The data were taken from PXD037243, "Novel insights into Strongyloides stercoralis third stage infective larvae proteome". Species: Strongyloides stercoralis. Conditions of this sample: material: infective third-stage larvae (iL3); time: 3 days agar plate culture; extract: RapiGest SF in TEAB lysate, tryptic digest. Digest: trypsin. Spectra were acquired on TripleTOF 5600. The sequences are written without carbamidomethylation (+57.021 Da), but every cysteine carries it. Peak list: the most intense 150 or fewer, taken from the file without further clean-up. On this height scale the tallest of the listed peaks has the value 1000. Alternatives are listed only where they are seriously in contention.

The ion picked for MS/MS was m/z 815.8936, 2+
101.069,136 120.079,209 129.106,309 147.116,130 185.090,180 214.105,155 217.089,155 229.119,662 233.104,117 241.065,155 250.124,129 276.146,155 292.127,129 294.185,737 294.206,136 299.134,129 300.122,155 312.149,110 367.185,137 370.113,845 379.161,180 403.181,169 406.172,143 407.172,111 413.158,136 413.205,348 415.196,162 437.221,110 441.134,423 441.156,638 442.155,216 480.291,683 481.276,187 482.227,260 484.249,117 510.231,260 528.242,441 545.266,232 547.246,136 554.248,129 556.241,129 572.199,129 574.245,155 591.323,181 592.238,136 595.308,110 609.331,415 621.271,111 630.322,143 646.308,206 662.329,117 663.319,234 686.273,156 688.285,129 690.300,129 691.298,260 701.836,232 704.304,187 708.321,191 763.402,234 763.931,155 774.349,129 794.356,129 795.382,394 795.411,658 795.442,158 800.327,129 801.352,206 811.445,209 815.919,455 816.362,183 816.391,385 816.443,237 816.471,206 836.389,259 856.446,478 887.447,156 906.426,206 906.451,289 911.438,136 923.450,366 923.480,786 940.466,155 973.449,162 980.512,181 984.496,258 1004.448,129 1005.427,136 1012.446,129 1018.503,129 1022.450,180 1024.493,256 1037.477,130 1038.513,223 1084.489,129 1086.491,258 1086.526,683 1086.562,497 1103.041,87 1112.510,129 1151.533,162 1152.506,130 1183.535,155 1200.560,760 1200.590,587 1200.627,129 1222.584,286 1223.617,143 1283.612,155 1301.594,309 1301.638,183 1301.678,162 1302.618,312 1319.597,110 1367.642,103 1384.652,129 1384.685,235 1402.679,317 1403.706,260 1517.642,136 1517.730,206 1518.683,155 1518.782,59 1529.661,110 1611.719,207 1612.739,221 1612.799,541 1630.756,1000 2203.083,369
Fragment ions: 1200.56 [y9], 294.19 [y2], 480.29 [y4], 1086.53 [y8], 229.12 [b2], 795.41 [y6], 528.24 [b5-NH3], 609.33 [y5], 923.45 [y7], 413.21 [b4-H2O], 1402.68 [y11], 691.30 [b6-NH3], 836.39 [b7], 545.27 [b5], 701.84 [y11^2], 120.08 [imm(F)], 906.43 [y7-NH3], 1517.73 [y12], 708.32 [b6], 1301.64 [y10], 591.32 [y5-H2O], 379.16 [internal TNY], 1022.45 [b8], 1283.61 [y10-H2O], 1183.54 [y9-NH3], 406.17 [internal NYQ], 1005.43 [b8-NH3], 147.12 [y1], 1004.45 [b8-H2O], 1384.65 [y11-H2O], 1319.60 [b11-H2O]
Best match: LDTTNYQWESVFK
Reliability: high, 99%
Molecular formula: C75H107N17O24; Calculated mass: 1629.7675 Da; Explained intensity: 31%; Backbone bonds with an ion: 11 of 12; Measured neutral mass: 1629.773 Da; Residues whose order the peaks leave open: S10-V11